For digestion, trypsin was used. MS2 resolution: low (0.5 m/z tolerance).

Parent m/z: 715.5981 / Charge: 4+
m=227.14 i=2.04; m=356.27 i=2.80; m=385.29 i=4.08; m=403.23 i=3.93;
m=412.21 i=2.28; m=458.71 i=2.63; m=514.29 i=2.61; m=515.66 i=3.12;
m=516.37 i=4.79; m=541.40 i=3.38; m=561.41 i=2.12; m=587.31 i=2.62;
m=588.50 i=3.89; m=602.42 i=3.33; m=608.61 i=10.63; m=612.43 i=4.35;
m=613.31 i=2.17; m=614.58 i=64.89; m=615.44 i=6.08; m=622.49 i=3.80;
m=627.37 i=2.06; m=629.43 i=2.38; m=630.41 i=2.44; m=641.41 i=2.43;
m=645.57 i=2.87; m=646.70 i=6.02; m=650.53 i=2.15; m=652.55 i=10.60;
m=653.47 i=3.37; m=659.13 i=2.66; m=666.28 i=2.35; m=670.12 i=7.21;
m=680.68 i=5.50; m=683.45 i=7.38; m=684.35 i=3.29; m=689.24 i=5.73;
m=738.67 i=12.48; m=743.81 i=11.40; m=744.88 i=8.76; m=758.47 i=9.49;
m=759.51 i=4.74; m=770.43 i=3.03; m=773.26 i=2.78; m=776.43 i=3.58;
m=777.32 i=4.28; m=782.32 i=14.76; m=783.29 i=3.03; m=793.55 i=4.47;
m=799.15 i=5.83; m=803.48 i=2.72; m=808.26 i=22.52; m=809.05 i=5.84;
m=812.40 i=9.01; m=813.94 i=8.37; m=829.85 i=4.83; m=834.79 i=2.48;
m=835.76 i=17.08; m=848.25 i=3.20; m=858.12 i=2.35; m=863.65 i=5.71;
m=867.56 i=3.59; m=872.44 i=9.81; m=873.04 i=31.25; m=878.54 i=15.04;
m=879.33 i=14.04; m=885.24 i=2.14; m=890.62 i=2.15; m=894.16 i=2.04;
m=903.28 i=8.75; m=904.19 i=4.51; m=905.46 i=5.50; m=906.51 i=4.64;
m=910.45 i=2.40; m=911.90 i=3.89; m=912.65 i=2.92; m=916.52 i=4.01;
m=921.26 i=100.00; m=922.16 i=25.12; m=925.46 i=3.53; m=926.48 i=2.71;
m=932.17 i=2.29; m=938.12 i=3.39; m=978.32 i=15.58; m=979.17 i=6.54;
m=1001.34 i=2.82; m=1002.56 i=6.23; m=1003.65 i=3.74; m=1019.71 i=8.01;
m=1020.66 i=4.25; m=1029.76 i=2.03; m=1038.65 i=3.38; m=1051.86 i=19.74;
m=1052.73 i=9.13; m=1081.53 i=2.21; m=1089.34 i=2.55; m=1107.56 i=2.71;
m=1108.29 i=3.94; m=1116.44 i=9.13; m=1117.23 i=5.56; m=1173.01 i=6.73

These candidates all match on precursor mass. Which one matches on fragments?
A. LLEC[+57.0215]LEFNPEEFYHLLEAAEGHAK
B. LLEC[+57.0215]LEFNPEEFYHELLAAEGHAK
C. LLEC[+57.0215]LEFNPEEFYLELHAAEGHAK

Answer: A, LLEC[+57.0215]LEFNPEEFYHLLEAAEGHAK.

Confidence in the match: confident
Fragment matches: y4 = 412.21; y5 = 541.40; y6 = 612.43; y7 = 683.45; y8 = 812.40; y9 = 925.46; y10 = 1038.65; y13++ = 743.81; y14++ = 808.26; y15++ = 872.44; y16++ = 921.26; y16+++ = 614.58; y17++ = 978.32; y17+++ = 652.55; y18++ = 1051.86; y20+++ = 782.32; y21+++ = 835.76; y22+++ = 878.54; b2 = 227.14; b3 = 356.27; b4 = 516.37; b5 = 629.43; b6 = 758.47; b8 = 1019.71; y19++ or b9 = 1116.44; y6 iso1 = 613.31; y7 iso1 = 684.35; b6 iso1 = 759.51